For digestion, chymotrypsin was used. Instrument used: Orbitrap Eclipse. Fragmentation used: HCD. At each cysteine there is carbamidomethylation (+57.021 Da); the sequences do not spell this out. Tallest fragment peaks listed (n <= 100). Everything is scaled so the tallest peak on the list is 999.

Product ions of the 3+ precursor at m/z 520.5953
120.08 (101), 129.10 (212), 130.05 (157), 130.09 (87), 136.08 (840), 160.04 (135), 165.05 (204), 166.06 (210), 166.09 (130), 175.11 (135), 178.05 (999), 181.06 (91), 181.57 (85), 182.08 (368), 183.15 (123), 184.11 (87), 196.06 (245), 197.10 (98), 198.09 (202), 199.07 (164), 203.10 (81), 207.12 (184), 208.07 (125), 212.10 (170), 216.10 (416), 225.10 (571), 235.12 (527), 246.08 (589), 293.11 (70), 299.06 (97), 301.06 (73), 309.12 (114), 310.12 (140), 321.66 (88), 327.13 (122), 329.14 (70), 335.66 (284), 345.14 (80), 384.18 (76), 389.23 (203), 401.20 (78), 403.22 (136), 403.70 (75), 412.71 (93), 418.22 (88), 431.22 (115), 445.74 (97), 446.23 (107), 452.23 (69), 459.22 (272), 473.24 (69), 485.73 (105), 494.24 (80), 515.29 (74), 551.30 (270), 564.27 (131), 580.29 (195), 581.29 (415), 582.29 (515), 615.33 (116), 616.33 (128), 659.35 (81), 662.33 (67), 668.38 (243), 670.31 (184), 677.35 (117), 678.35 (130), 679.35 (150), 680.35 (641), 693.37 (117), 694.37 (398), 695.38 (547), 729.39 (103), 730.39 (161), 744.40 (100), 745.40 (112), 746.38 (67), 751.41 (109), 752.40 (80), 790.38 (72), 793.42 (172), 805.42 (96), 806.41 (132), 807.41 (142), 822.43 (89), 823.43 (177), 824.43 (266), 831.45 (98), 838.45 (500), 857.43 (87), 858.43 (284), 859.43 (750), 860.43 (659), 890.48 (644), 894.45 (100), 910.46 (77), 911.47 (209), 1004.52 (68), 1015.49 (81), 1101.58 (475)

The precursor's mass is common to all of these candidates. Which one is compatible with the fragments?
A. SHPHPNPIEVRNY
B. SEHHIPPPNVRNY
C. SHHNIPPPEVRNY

Candidate A: SHPHPNPIEVRNY. The b and y ions that match come to 14 for A, 4 for B and 5 for C.

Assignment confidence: very strong, 99%
Explained peaks: 182.08: y1+; 452.23: y3+; 551.30: y4+; 680.35: y5+; 793.42: y6+; 890.48: y7+; 445.74: y7++; 1004.52: y8+; 1101.58: y9+; 225.10: b2+; 459.22: b4+; 670.31: b6+; 335.66: b6++; 384.18: b7++; 662.33: y5-H2O+; 659.35: y11-H2O++; 197.10: a2+; 431.22: a4+; 136.08: Y immonium